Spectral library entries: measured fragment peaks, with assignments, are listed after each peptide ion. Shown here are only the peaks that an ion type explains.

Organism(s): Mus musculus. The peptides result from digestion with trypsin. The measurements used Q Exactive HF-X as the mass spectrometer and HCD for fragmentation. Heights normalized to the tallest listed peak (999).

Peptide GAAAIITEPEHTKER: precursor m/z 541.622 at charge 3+
-----
129.0660 420 b2
175.1190 583 y1
304.1613 281 y2
335.6849 108 y5^2
384.2259 129 b5
439.7284 102 y7-H2O^2
448.7325 999 y7^2
504.2482 335 y8-H2O^2
563.7777 505 y9^2
620.3193 579 y10^2
676.8609 217 y11^2
712.3810 106 y12^2
896.4576 645 y7
1025.5032 101 y8
1126.5474 226 y9
-----
Reliability: very high

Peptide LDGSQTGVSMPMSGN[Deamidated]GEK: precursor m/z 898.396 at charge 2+
-----
129.1023 69 y1-H2O
145.0606 35 internal GS
147.1127 67 y1
173.0556 27 internal DG
229.1187 114 b2
258.1438 44 a3
260.0882 45 internal DGS
273.1191 49 internal GSQ
286.1396 87 b3
333.1764 159 y3
355.1593 74 b4-H2O
373.1717 69 b4
374.1678 53 internal GSQT
483.2173 50 b5-H2O
488.1789 102 internal PMSGN[Deamidated]
501.2294 54 b5
505.2241 130 y5
584.2643 60 b6-H2O
592.2565 219 y6
602.2750 39 b6
641.2906 48 b7-H2O
659.2993 35 b7
703.3017 32 y14-H2O^2
740.3622 44 b8-H2O
741.3425 29 b8-NH3
758.3599 36 b8
802.3404 88 y8-H2O
820.3499 999 y8
933.3792 26 y9-H2O
951.3902 220 y9
958.4218 31 b10-H2O
1020.4105 41 y10-H2O
1038.4218 669 y10
1137.4918 129 y11
1176.5051 26 y12-H2O
1194.5106 390 y12
1277.5431 28 y13-H2O
1295.5602 303 y13
1567.6741 17 y16
-----
Reliability: very high

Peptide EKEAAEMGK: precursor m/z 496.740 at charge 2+
-----
84.0450 34 immonium E-H2O
84.0814 265 immonium K-NH3
102.0554 67 a1
129.1024 999 y1-H2O
130.0866 92 y1-NH3
147.1129 161 y1
186.1236 59 y2-H2O
201.0871 43 internal EA
204.1344 255 y2
240.1343 413 b2-H2O
258.1440 36 b2
272.1236 45 internal EAA
335.1745 234 y3
369.1766 108 b3-H2O
387.1869 50 b3
432.2183 96 y8^2
464.2167 79 y4
487.7337 258 precursor-H2O^2
511.2505 19 b5-H2O
535.2541 149 y5
606.2911 239 y6
640.2920 20 b6-H2O
717.3248 76 y7-H2O
735.3336 296 y7
-----
Reliability: very high